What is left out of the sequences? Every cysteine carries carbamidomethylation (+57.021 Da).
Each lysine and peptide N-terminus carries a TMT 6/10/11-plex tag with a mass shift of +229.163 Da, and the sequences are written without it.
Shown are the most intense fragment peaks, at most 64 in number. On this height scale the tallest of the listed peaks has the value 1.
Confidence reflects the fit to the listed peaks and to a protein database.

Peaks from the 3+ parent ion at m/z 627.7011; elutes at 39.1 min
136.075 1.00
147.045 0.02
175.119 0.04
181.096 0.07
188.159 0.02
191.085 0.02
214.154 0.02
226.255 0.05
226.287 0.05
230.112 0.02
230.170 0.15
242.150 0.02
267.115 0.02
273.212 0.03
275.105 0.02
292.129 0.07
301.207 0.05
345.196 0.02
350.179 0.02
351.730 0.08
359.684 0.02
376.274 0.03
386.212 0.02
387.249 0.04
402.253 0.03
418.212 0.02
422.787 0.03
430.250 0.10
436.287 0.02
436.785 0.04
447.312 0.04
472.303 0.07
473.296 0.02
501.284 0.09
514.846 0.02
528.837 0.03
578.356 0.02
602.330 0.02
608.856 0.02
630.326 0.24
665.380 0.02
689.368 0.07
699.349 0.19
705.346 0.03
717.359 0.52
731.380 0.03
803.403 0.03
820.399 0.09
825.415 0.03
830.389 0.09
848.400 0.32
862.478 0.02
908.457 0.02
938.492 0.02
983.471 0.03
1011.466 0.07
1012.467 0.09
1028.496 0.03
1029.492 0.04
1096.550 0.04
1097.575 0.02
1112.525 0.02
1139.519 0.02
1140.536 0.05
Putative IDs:
- KDAVALCSMAK (prob. 90%)
Modifications: only the fixed ones
Backbone bonds with an ion: 9 of 10
Protein: Isobutyryl-CoA dehydrogenase, mitochondrial (ACAD8, Q9UKU7)
Protein positions: 345-355
Protein's organism: Homo sapiens
Assigned peaks: tag ion = 230.170, b_2 2+ = 351.730, y_1 = 376.274, b_3 2+ = 387.249, b_4 2+ = 436.785, y_2 = 447.312, b_5 2+ = 472.303, b_6 2+ = 528.837, y_3 = 578.356, b_7 2+ = 608.856, y_4 = 665.380, y_5 = 825.415, y_6 = 938.492

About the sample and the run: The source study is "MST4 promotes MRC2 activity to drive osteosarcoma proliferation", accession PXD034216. The sample derives from Homo sapiens. Experimental condition: strain: SaOS-2; material: osteosarcoma cells; tmt mix: MST4 overexpression and empty vector control, three replicates each. Digestion enzyme: trypsin. Peptides were fragmented with HCD and the spectra were recorded on Orbitrap Fusion.